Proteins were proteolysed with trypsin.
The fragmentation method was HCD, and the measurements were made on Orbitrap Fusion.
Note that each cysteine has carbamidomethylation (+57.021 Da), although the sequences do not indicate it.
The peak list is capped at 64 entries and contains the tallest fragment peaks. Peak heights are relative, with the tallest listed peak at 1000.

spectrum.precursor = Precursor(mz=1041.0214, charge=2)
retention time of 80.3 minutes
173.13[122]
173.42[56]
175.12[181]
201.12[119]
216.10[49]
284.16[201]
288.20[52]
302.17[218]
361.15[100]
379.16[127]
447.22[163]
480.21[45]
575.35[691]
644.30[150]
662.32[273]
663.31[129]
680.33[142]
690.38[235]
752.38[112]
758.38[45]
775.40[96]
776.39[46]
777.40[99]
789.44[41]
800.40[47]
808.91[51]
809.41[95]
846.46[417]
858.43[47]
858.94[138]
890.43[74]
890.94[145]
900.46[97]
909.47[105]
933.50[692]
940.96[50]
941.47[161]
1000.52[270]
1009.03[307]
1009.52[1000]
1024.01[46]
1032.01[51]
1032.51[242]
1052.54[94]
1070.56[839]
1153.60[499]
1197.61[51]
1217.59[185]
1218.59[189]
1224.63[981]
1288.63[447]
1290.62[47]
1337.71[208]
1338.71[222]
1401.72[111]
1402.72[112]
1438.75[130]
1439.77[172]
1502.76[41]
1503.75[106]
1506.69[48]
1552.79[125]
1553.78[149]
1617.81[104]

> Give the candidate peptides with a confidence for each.
SLTYNTIAM[Oxidation]HSGVDTSVLR
ID confidence: almost certain
Competing matches: -

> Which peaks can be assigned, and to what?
{"173.13": "a2", "175.12": "y1", "201.12": "b2", "216.10": "internal-NT", "284.16": "b3-18", "288.20": "y2", "302.17": "b3", "361.15": "internal-TYN-18", "379.16": "internal-TYN", "447.22": "b4-18", "480.21": "internal-TYNT", "575.35": "y5", "662.32": "b6-18", "680.33": "b6", "690.38": "y6", "775.40": "b7-18", "776.39": "b7-17", "789.44": "y7", "800.40": "y15-17^2", "808.91": "y15^2", "809.41": "y15^2 isotope", "846.46": "y8", "858.43": "y16-64^2", "890.43": "y16^2", "890.94": "y16^2 isotope", "933.50": "y9", "940.96": "y17^2", "1009.03": "prec-64^2", "1032.01": "prec-18^2", "1032.51": "prec-17^2", "1052.54": "y10-18", "1070.56": "y10", "1153.60": "y11-64", "1217.59": "y11", "1218.59": "y11 isotope", "1224.63": "y12-64", "1288.63": "y12", "1337.71": "y13-64", "1338.71": "y13-64 isotope", "1401.72": "y13", "1402.72": "y13 isotope", "1438.75": "y14-64", "1439.77": "y14-64 isotope", "1502.76": "y14", "1506.69": "b14"}

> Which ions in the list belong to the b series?
b2, b3, b6 and b14.

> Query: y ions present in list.
y1, y2, y5, y6, y7, y8, y9, y10, y11, y12, y13, y14, y15, y16 and y17.